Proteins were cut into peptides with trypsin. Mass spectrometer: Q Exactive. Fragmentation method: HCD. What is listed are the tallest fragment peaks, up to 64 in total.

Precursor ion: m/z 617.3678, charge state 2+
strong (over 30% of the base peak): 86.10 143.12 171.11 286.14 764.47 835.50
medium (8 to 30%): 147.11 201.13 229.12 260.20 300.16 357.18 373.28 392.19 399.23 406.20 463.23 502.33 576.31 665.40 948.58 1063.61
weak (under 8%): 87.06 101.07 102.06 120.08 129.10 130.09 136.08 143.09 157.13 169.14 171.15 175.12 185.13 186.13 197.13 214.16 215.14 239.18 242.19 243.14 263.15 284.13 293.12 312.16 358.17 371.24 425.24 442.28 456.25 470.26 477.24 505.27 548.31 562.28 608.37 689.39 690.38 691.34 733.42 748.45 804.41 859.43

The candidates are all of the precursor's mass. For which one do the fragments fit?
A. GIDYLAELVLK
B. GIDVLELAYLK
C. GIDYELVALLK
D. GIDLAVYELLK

Pick D, GIDLAVYELLK. Looking at matched b and y ions, we get 7 for A, 6 for B, 8 for C and 13 for D.

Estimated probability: 99%
Fragment assignments: 86.10 -> imm. L/I | 102.06 -> imm. E | 129.10 -> y1-H2O | 130.09 -> y1-NH3 | 136.08 -> imm. Y | 143.12 -> a2 | 147.11 -> y1 | 157.13 -> internal LA-CO | 171.11 -> b2 | 185.13 -> internal LA | 201.13 -> internal ID-CO | 215.14 -> internal EL-CO | 229.12 -> internal ID | 243.14 -> internal EL | 260.20 -> y2 | 286.14 -> b3 | 293.12 -> internal YE | 300.16 -> internal DLA | 371.24 -> a4 | 373.28 -> y3 | 392.19 -> internal VYE | 399.23 -> b4 | 406.20 -> internal YEL | 463.23 -> internal AVYE | 470.26 -> b5 | 502.33 -> y4 | 505.27 -> internal VYEL | 608.37 -> precursor-H2O++ | 665.40 -> y5 | 764.47 -> y6 | 835.50 -> y7 | 948.58 -> y8 | 1063.61 -> y9